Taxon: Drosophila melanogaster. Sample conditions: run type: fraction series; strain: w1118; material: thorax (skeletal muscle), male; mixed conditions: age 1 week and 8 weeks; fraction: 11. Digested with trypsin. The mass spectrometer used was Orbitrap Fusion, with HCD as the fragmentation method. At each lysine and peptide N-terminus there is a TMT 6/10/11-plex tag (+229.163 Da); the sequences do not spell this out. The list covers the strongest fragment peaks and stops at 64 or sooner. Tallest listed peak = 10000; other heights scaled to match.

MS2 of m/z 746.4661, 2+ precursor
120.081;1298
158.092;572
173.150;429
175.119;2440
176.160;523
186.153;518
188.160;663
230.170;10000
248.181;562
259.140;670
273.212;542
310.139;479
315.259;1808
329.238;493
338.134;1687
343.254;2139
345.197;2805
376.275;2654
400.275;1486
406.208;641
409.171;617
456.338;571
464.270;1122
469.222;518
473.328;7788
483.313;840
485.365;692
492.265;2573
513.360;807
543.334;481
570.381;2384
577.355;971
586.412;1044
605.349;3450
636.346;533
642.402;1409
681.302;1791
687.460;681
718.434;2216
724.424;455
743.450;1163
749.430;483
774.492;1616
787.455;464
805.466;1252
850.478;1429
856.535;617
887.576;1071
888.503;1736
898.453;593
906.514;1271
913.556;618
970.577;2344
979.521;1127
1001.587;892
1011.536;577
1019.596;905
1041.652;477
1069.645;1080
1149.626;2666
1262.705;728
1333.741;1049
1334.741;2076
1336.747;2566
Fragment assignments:
  120.081 Imm-F
  230.170 whole tag
  345.197 b1
  376.275 y1
  464.270 a2
  473.328 y2
  492.265 b2
  577.355 a3
  586.412 y3
  605.349 b3
  687.460 y4
  718.434 b4
  774.492 y5
  787.455 b5-H2O
  805.466 b5
  887.576 y6
  888.503 b6-H2O
  906.514 b6
  1001.587 b7-H2O
  1019.596 b7
Possible sequences:
1) DFLLSTLPK | secure, 99%
Formula: C65[13C]8H120N12[15N]2O18 | Calculated monoisotopic mass: 1490.9114 Da | Intensity explained: 50% | Bond coverage: 8 of 8 | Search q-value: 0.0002 | Protein match: BcDNA.LD26519 (dbr, Q9V474) | Position in protein: 84-92 | Species: Drosophila melanogaster | Neutral mass: 1490.918 Da | Order taken from the database: none